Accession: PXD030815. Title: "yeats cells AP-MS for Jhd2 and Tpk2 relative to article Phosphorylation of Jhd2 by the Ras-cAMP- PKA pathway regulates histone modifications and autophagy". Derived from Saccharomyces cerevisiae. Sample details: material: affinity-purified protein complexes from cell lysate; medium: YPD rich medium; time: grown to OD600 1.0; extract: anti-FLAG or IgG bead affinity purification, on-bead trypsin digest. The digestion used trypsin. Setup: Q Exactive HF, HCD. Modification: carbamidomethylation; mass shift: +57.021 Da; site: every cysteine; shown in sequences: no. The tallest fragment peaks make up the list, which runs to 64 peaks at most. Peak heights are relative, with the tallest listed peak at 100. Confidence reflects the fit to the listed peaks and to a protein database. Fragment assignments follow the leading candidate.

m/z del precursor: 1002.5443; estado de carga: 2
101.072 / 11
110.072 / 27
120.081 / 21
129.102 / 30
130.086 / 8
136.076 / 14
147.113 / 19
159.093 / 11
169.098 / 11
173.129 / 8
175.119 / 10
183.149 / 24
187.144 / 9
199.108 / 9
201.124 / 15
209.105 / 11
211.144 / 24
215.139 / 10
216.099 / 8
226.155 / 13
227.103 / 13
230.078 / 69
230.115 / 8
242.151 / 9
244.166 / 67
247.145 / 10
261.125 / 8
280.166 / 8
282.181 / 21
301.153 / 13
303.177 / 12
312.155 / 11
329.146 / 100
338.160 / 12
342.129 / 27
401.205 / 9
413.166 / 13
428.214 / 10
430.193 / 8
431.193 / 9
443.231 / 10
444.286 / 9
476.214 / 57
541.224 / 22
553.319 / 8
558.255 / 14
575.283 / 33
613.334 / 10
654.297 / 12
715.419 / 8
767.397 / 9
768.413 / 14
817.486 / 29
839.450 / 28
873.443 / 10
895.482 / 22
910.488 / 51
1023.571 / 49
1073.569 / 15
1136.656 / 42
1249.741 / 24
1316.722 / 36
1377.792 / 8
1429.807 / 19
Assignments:
mz,ion
175.119,y1
303.177,y3
553.319,y5
768.413,y7
839.450,y8
910.488,y9
1023.571,y10
1136.656,y11
1249.741,y12
1377.792,y13
895.482,y17^2
215.139,b2
187.144,a2
242.151,internal-LGA
342.129,internal-PED
413.166,internal-PEDA
428.214,internal-DAQL
541.224,internal-PEDAQ
101.072,imm. Q
110.072,imm. H
Putative peptide: LTPEDAQLLLAANTHLGAR (confidence 99%)
Intensity explained: 32% | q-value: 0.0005 | Peptide ends: one end was not made by the enzyme